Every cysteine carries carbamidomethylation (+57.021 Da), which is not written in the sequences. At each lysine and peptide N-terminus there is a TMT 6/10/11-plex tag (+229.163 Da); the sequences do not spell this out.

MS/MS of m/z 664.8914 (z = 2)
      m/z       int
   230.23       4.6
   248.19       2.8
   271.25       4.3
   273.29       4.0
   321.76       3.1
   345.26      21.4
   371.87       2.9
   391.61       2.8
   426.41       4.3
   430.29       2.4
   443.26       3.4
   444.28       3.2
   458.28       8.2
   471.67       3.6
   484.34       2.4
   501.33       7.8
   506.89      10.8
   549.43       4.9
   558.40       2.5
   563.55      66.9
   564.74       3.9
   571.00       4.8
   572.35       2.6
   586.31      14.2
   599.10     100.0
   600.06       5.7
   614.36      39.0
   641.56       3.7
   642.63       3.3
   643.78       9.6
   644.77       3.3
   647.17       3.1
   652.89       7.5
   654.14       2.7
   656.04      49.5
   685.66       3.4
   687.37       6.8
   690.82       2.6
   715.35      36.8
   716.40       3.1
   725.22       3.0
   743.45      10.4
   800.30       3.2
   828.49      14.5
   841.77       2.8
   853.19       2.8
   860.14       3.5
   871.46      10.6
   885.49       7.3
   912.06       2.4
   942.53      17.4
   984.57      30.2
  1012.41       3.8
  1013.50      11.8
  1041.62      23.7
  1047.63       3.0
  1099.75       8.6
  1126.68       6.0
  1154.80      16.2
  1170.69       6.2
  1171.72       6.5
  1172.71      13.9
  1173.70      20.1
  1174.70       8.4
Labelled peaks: 444.28 y4, 501.33 y5 +G, 614.36 y6 +L, 743.45 y7 +E, 871.46 y8 +Q, 984.57 y9 +L, 345.26 b1 +D, 458.28 b2 +L, 586.31 b3 +Q, 715.35 b4 +E, 828.49 b5 +L, 885.49 b6 +G, 942.53 b7 +G, 1041.62 b8 +V, 1154.80 b9 +L, 271.25 y2-NH3, 484.34 y5-NH3, 430.29 a2, 558.40 a3, 687.37 a4, 1013.50 a8, 1126.68 a9, 656.04 prec-H2O 2+, 716.40 b4 isotope
Top hit: DLQELGGVLR
Match confidence: firm
Other contenders: none
Modified residues: only the fixed ones
Calculated monoisotopic mass: 1327.7663 Da
Error: +1.5 ppm
Intensity explained: 49%
Backbone bonds with an ion: 9 of 9
Protein match: Uncharacterized protein (PAPYR_4755, A0ABQ8UPG9)
Organism: Paratrimastix pyriformis
Stretches of unproven order: none

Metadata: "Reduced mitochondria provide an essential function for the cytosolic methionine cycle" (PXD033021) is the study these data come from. Sample from Paratrimastix pyriformis. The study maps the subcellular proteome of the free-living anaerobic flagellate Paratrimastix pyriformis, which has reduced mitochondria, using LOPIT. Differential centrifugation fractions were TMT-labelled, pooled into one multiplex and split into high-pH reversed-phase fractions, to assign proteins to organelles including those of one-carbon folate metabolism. Proteolytic enzyme: trypsin. Data were collected with CID fragmentation on Orbitrap Fusion. Expect fragment mass errors of up to 0.5 m/z.